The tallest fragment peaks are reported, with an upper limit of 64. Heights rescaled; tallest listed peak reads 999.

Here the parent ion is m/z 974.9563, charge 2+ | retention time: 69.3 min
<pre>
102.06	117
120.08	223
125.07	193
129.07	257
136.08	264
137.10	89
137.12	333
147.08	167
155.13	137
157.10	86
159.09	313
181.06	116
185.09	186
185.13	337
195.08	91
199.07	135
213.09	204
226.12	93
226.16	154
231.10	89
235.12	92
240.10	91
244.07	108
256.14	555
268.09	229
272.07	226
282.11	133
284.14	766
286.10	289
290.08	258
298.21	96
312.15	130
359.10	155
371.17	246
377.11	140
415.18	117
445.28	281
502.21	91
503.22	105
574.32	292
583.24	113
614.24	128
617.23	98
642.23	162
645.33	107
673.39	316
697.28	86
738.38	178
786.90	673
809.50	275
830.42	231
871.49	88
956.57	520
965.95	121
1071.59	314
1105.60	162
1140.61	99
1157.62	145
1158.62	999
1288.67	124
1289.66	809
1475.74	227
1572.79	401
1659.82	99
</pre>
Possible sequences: {"EC(cam)SPWMSDFK(+8)VEFLR(+10)": "99%"}
Modified residues: carbamidomethylation on C2, a heavy SILAC label on K10 and a heavy SILAC label on R15
Molecular formula: C75[13C]12H127N15[15N]6O25S2
Backbone bonds with an ion: 13 of 14
Source protein: DNA-dependent protein kinase catalytic subunit (PRKDC, P78527)
Organism: Homo sapiens
Observed mass: 1947.898 Da
Order not fixed by the main ion series: E1-C2
Peaks accounted for:
m/z 185.13: y1 +R(+10)
m/z 298.21: y2 +L
m/z 445.28: y3 +F
m/z 574.32: y4 +E
m/z 673.39: y5 +V
m/z 809.50: y6 +K(+8)
m/z 956.57: y7 +F
m/z 1071.59: y8 +D
m/z 1158.62: y9 +S
m/z 1289.66: y10 +M
m/z 645.33: y10 2+
m/z 1475.74: y11 +W
m/z 738.38: y11 2+
m/z 1572.79: y12 +P
m/z 786.90: y12 2+
m/z 1659.82: y13 +S
m/z 830.42: y13 2+
m/z 290.08: b2 +EC(cam)
m/z 377.11: b3 +S
m/z 1140.61: y9-H2O
m/z 272.07: b2-H2O
m/z 359.10: b3-H2O
m/z 642.23: b5-H2O
m/z 102.06: a1
m/z 965.95: p-H2O 2+
m/z 157.10: internal-SP-CO
m/z 185.09: internal-SP
m/z 256.14: internal-PW-CO
m/z 284.14: internal-PW
m/z 371.17: internal-SPW
m/z 415.18: internal-PWM
m/z 502.21: internal-SPWM
m/z 120.08: F immonium
m/z 159.09: W immonium

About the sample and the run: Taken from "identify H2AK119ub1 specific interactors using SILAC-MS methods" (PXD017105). The origin of the sample is Homo sapiens. Recorded for this sample: strain: HEK293T; material: nuclear extract pull-down; extract: mononucleosome pull-down, in-gel digest; bait: H2AK119ub1 mononucleosome and unmodified H2A mononucleosome mixed. Digestion protease: trypsin. Instrument = Q Exactive; fragmentation = HCD.